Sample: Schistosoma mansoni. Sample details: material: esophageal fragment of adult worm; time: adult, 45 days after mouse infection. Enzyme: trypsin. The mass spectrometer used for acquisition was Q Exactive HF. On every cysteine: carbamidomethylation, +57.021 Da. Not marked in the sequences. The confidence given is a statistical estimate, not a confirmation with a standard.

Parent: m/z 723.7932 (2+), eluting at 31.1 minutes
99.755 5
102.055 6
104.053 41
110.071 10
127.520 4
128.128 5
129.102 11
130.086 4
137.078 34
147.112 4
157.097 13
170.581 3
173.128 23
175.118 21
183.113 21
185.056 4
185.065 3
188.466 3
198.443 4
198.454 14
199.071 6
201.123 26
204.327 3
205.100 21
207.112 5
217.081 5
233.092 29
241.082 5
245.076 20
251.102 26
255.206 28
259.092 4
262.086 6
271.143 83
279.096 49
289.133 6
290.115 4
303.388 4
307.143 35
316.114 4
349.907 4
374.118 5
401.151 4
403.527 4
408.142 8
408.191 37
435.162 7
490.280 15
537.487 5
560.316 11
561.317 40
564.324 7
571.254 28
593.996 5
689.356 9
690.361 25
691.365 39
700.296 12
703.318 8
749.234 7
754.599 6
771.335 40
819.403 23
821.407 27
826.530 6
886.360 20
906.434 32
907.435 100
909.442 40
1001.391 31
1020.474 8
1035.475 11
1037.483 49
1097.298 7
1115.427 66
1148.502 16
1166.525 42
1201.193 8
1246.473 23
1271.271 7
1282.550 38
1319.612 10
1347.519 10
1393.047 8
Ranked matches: {"VTMNDDAEYTCK": "99%"}
PTMs: only the fixed ones
Theoretical neutral mass: 1445.5803 Da
Error: -5.8 ppm
Backbone bonds with an ion: 11 of 11
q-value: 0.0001
Measured neutral mass: 1445.572 Da
Order not fixed by the main ion series: none
Interpreted peaks:
y9+ 1115.43
imm M 104.05
y6+ 771.34
y3+ 408.19
y2+ 307.14
y8+ 1001.39
y4+ 571.25
b2+ 201.12
y10+ 1246.47
a2+ 173.13
b2-H2O+ 183.11
y7+ 886.36
y5+ 700.30
y1-H2O+ 129.10
y11+ 1347.52
imm E 102.06
y2-H2O+ 289.13
y1-NH3+ 130.09
int. DAE 316.11
y1+ 147.11
y2-NH3+ 290.12